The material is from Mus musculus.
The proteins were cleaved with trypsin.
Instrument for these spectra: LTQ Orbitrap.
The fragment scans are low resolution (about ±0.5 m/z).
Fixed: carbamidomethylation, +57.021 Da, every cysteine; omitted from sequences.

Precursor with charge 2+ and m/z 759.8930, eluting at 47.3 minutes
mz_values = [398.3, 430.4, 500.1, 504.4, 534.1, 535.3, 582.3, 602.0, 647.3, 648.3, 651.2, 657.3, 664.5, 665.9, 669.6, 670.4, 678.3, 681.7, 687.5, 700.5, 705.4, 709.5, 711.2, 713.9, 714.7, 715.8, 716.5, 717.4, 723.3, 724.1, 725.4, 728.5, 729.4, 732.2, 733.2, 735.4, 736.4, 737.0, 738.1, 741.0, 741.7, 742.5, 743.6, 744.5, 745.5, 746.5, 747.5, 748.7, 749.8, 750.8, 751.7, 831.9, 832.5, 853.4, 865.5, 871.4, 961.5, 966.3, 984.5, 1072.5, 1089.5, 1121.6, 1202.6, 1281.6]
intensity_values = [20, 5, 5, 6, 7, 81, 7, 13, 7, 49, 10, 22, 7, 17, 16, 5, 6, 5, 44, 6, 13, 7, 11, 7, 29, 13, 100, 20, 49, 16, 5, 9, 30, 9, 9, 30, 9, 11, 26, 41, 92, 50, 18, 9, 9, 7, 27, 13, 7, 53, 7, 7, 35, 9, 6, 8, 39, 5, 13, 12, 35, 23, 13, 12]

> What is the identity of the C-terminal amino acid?
R = arginine.

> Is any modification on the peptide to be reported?
Yes. The peptide carries the following: a heavy SILAC label on R13.

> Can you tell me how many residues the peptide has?
13 residues in total.

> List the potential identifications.
TSQLQEALLHCGR[+6.0201]
Est. probability: 0.99
Not ruled out: nothing close

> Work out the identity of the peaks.
ion	m/z
y3	398.3
b4	430.4
y4	535.3
y10++	602.0
y5	648.3
y11++	665.9
y12-H2O++	700.5
y12++	709.5
parent-H2O++	750.8
y7	832.5
b8-H2O	853.4
b8	871.4
y8	961.5
b9	984.5
y9-NH3	1072.5
y9	1089.5
b10	1121.6
y10	1202.6
b11	1281.6

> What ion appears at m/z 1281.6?
The peak at m/z 1281.6 is the ion b11, which here means the first 11 residues (TSQLQEALLHC), charge 1+.

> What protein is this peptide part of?
Dystonin (Dst, Q91ZU6), residues 5315 to 5327.

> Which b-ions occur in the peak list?
b4, b8, b9, b10 and b11.